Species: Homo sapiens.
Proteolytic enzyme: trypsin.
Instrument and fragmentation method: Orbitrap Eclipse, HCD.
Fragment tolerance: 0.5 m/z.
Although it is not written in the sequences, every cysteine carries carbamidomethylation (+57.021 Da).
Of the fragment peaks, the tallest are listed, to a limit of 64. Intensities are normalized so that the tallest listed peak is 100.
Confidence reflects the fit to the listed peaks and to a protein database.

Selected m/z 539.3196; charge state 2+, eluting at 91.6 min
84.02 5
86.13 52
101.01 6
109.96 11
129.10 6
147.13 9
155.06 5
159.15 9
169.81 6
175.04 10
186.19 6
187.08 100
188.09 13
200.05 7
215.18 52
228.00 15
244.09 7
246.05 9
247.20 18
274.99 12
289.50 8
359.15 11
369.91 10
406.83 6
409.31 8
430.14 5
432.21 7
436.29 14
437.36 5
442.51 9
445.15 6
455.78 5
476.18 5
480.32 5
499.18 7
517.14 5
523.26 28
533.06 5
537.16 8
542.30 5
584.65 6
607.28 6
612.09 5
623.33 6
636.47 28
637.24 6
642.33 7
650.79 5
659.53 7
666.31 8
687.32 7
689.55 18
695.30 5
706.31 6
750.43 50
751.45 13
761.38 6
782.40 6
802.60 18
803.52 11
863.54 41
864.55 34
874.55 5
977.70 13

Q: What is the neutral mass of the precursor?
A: Multiplying (m/z − 1.00728) by 2 gives a neutral mass of 1076.625 Da.

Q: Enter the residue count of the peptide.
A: Its length is 10 residues.

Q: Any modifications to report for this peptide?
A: The answer is no.

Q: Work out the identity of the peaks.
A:
* 86.13 = immonium L/I
* 129.10 = y1-H2O
* 147.13 = y1
* 187.08 = a2
* 215.18 = b2
* 436.29 = y4
* 437.36 = y4 M+1
* 523.26 = y5
* 636.47 = y6
* 642.33 = b6
* 750.43 = y7
* 751.45 = y7 M+1
* 863.54 = y8

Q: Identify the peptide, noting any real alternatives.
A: TLINLSFAAK
Probability correct: 99%

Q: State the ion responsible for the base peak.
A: Ion: a2. m/z: 187.08. Corresponds to the first 2 residues (TL), charge 1+, minus CO.

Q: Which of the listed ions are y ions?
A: y1, y4, y5, y6, y7 and y8.